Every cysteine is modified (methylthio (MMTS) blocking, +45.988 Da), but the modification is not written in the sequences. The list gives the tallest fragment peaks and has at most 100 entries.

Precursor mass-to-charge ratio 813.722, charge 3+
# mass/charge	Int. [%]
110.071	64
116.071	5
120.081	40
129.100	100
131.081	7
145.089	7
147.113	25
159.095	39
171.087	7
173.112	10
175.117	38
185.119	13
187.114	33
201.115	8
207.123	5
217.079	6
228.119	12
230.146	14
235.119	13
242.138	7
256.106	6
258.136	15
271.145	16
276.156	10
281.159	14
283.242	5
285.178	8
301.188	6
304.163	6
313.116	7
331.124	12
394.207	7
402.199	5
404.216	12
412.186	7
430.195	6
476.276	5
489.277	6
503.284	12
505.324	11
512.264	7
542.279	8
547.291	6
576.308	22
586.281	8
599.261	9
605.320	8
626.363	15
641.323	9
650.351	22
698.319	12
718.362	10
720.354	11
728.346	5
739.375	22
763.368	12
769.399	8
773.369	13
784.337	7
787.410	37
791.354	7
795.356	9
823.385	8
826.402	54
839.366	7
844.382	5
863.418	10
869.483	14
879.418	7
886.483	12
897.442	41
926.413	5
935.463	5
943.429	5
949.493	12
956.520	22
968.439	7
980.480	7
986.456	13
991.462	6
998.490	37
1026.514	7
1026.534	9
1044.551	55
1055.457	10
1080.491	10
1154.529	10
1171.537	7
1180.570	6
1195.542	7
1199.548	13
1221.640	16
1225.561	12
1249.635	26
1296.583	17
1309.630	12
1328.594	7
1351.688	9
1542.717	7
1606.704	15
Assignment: TGSAGQPHSYNVELTASYSSQVR
Certainty: 90%
PTMs: none
Theoretical neutral mass: 2438.1462 Da
Cleavages seen: 10 of 22
Order taken from the database: T1-S9, Y10-V12, S20-V22
Fragment matches:
110.071  imm. H
131.081  a2
175.117  y1
402.199  internal SSQV
412.186  b9(2+)
489.277  y4
547.291  y10-H2O(2+)
576.308  y5
599.261  internal PHSYN
718.362  y13-H2O(2+)
739.375  y6
823.385  b9
826.402  y7
879.418  y8-H2O
897.442  y8
968.439  b10-H2O
980.480  y9-H2O
998.490  y9
1199.548  b12
1328.594  b13
1542.717  b15

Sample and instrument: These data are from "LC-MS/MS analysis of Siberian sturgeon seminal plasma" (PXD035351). Taxonomy: Acipenser baerii. Sample details: material: seminal plasma; treatment: LH-RH injection. Digestion of the proteins employed trypsin. The peptides were measured on Orbitrap Exploris 480.